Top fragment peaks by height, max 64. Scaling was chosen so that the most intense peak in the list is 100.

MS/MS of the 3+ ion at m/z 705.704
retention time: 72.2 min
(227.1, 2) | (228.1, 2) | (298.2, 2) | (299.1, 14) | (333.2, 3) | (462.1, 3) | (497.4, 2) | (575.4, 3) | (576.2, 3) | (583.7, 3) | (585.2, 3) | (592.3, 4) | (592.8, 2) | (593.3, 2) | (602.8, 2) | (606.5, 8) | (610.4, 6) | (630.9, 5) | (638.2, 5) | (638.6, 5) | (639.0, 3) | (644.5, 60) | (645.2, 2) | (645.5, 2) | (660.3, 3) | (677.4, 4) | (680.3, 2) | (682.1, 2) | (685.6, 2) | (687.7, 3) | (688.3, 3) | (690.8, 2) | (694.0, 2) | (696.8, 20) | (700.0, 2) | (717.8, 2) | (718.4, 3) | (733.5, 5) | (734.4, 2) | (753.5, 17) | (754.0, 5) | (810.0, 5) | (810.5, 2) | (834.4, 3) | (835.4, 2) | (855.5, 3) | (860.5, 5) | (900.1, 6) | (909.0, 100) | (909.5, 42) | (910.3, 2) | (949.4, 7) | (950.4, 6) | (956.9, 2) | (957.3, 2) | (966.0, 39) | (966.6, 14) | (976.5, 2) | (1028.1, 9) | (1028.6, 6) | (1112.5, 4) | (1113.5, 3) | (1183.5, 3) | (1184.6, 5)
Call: ALNPTLADDYQRPSVVVEK
Estimated probability: 0.99
Runners-up: nothing close
Modified residues: none; Calculated mass: 2114.1008 Da; Matched intensity: 54%; Backbone bonds with an ion: 6 of 18; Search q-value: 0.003; From protein: EFHB C-terminal EF-hand domain-containing protein (AB1Y20_023130, A0AB34JDV2); Residues: 220-238; Species: Prymnesium parvum; Observed mass: 2114.090 Da; Order not shown by the fragments: A1-L2, A7-D9, Y10-K19
Explained peaks:
299.1	b3
592.3	b6-H2O
602.8	y10²⁺
606.5	y16³⁺
610.4	b6
644.5	y17³⁺
753.5	y13²⁺
810.0	y14²⁺
860.5	y15²⁺
909.0	y16²⁺
966.0	y17²⁺
1184.6	b11-H2O

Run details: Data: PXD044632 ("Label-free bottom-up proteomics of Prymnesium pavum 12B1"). The analysed material came from Prymnesium parvum. Experimental condition: strain: 12B1; material: lyophilized cell pellet; extract: tryptic peptides (urea/SDS lysate). Digestion: trypsin. MS2 spectra: CID, acquired on Orbitrap Fusion. Fragments were measured at unit resolution, so match them within 0.5 m/z.